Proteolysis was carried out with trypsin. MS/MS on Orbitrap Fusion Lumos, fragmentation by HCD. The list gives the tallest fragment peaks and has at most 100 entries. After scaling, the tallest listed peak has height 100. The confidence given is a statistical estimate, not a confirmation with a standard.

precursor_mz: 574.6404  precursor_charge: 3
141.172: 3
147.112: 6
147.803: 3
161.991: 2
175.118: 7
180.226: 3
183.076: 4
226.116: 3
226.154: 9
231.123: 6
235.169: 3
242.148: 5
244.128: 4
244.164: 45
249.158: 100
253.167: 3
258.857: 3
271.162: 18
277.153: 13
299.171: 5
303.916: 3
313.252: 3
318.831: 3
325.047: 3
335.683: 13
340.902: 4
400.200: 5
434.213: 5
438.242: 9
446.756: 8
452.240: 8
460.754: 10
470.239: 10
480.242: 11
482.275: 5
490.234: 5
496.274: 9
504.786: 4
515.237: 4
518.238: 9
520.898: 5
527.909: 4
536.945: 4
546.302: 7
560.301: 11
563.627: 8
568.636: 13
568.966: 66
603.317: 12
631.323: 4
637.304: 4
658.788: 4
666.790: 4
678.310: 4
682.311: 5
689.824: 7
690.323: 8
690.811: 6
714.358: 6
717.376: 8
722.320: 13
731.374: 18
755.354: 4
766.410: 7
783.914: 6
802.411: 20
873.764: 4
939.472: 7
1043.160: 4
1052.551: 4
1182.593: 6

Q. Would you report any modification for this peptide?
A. Modifications to report: none.

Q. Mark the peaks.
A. y1 +R at 175.12, y4 +SNN at 490.23, y5 +L at 603.32, y6 +Q at 731.37, y7 +A at 802.41, y8 +H at 939.47, y8 2+ at 470.24, y9 +L at 1052.55, y13 3+ at 536.95, b4 2+ at 271.16, b5 2+ +E at 335.68, b7 2+ +LH at 460.75, b8 2+ +A at 496.27, b9 2+ +Q at 560.30, b12 2+ +LSN at 717.38, b2-NH3 at 253.17, b6-NH3 at 766.41, b7-NH3 2+ at 452.24, precursor-H2O 3+ at 568.64, precursor-NH3 3+ at 568.97

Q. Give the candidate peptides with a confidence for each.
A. IRRDELHAQLSNNR
Match confidence: 0.99